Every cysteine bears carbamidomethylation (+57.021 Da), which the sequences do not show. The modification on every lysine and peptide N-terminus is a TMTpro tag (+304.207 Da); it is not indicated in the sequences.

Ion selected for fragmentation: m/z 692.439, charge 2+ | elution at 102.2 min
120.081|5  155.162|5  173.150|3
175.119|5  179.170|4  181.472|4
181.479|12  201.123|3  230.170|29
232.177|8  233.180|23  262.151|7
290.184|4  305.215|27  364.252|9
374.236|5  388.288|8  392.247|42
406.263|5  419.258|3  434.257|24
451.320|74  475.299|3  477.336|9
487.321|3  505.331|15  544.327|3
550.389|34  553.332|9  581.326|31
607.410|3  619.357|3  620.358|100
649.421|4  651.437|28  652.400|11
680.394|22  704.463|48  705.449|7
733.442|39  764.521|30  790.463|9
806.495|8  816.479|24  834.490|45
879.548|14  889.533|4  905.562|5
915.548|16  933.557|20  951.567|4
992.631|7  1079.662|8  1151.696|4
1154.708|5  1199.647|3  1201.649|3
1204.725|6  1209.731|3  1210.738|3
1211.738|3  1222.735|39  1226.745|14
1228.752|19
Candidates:
#1 SIDLTVK	fairly high, 90%
#2 SLDLTVK	very low, 5%
Leucine and isoleucine cannot be told apart here.
Theoretical neutral mass: 1382.8630 Da
Share of listed intensity explained: 57%
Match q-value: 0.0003
Peaks accounted for (first sequence): y1 at 451.320; y2 at 550.389; y3 at 651.437; y4 at 764.521; y5 at 879.548; y6 at 992.631; b1 at 392.247; b2 at 505.331; b3 at 620.358; b4 at 733.442; b5 at 834.490; b6 at 933.557; b2-H2O at 487.321; b5-H2O at 816.479; b6-H2O at 915.548; a1 at 364.252; a2 at 477.336; a4 at 705.449; a5 at 806.495; a6 at 905.562; internal-TV at 201.123; intact tag at 305.215

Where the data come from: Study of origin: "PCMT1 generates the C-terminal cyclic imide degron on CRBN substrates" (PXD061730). The study covers Homo sapiens and Mus musculus. Experimental condition: run type: fraction series; material: hippocampus; tmt channels: wild type and Crbn knockout mice (4 each); fraction: 14. Proteins were digested with trypsin. Tandem mass spectra were obtained on Orbitrap Eclipse by means of HCD fragmentation.